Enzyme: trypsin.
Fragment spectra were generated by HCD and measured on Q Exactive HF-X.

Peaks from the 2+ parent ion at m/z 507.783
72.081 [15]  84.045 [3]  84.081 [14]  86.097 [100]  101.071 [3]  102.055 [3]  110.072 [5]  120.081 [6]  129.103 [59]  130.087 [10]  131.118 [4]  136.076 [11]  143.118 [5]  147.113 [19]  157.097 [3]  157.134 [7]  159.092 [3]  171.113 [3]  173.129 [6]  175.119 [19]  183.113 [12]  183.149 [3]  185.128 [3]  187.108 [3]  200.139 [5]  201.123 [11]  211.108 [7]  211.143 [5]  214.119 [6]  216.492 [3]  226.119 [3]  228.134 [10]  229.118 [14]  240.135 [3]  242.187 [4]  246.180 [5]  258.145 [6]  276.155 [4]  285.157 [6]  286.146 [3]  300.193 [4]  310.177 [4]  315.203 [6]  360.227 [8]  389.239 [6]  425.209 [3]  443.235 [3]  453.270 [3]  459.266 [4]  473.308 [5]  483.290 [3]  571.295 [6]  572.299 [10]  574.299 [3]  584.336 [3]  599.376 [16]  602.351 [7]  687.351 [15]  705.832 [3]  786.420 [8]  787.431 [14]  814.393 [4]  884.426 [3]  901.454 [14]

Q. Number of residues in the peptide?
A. Number of residues: 9.

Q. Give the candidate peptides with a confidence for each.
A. LNGQEINVK
Confidence: high
Close rivals: n/a

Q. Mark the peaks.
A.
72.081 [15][immonium V]  84.045 [3][immonium E-18]  84.081 [14][immonium K-17]  86.097 [100][immonium L/I]  101.071 [3][immonium Q]  102.055 [3][immonium E]  110.072 [5][n/a]  120.081 [6][n/a]  129.103 [59][y1-18]  130.087 [10][y1-17]  131.118 [4][n/a]  136.076 [11][n/a]  143.118 [5][n/a]  147.113 [19][y1]  157.097 [3][n/a]  157.134 [7][n/a]  159.092 [3][n/a]  171.113 [3][n/a]  173.129 [6][n/a]  175.119 [19][n/a]  183.113 [12][n/a]  183.149 [3][n/a]  185.128 [3][n/a]  187.108 [3][n/a]  200.139 [5][a2]  201.123 [11][n/a]  211.108 [7][b2-17]  211.143 [5][n/a]  214.119 [6][n/a]  216.492 [3][n/a]  226.119 [3][n/a]  228.134 [10][b2]  229.118 [14][n/a]  240.135 [3][n/a]  242.187 [4][n/a]  246.180 [5][y2]  258.145 [6][n/a]  276.155 [4][n/a]  285.157 [6][b3]  286.146 [3][n/a]  300.193 [4][n/a]  310.177 [4][n/a]  315.203 [6][n/a]  360.227 [8][y3]  389.239 [6][n/a]  425.209 [3][n/a]  443.235 [3][n/a]  453.270 [3][n/a]  459.266 [4][n/a]  473.308 [5][y4]  483.290 [3][n/a]  571.295 [6][n/a]  572.299 [10][n/a]  574.299 [3][n/a]  584.336 [3][y5-18]  599.376 [16][n/a]  602.351 [7][y5]  687.351 [15][n/a]  705.832 [3][n/a]  786.420 [8][n/a]  787.431 [14][y7]  814.393 [4][n/a]  884.426 [3][n/a]  901.454 [14][n/a]
Likely co-fragmented peptide: IDVNNANVR [z=2] - y1 175.119, b2 229.118, y4 459.266, y6 687.351, y7 786.420, y8 901.454